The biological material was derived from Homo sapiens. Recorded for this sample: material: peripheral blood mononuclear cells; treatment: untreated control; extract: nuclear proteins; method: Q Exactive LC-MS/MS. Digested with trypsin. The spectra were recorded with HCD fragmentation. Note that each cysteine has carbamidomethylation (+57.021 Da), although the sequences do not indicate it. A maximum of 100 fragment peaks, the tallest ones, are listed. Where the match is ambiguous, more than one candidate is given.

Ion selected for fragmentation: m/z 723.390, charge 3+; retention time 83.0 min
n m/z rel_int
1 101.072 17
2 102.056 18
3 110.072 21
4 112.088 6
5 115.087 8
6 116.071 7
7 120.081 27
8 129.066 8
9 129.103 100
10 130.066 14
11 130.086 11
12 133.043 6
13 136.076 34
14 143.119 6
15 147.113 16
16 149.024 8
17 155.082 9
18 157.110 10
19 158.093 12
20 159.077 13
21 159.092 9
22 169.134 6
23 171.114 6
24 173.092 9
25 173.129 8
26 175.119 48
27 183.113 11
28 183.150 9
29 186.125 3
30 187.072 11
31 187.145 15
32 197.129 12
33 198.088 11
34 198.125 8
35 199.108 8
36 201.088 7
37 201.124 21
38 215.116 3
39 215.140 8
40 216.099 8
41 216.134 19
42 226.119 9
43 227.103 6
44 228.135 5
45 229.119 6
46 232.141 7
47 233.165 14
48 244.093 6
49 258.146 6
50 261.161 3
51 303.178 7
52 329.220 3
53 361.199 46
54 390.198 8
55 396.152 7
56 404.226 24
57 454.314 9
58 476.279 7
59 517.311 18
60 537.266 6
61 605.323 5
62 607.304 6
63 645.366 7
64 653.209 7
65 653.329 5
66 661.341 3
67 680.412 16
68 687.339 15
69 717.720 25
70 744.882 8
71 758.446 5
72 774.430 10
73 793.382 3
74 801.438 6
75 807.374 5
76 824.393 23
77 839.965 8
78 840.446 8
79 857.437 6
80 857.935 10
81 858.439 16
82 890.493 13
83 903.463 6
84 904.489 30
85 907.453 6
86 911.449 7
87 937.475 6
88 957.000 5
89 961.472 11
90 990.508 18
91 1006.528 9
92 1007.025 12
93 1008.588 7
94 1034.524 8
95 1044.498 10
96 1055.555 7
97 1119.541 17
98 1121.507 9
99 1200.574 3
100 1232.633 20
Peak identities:
- y1, 175.119
- y2, 361.199
- y13++, 744.882
- y15++, 857.935
- y16++, 907.453
- y17++, 957.000
- y18++, 1006.528
- b4, 454.314
- b6, 680.412
- b9++, 476.279
- b10, 1008.588
- b16++, 839.965
- b17++, 904.489
- y1-H2O, 157.110
- y1-NH3, 158.093
- y8-NH3, 1044.498
- y10-NH3, 1200.574
- parent-NH3+++, 717.720
- internal SAG-H2O, 198.088
- internal SAG, 216.099
- internal AGV, 228.135
- internal VAS, 258.146
- Imm-Q, 101.072
- Imm-E, 102.056
- Imm-R-NH3, 112.088
- Imm-W, 159.092
- y15++ 13C, 858.439
- y18++ 13C, 1007.025
Candidate: RVVVPELSAGVASRQEEWR (confidence 99%)
Modifications: none; Formula: C94H154N30O29; Cleavages seen: 10 of 18; Precursor neutral mass: 2167.148 Da; Residues the ladder does not order: P5-E6, L7-A9, V11-E16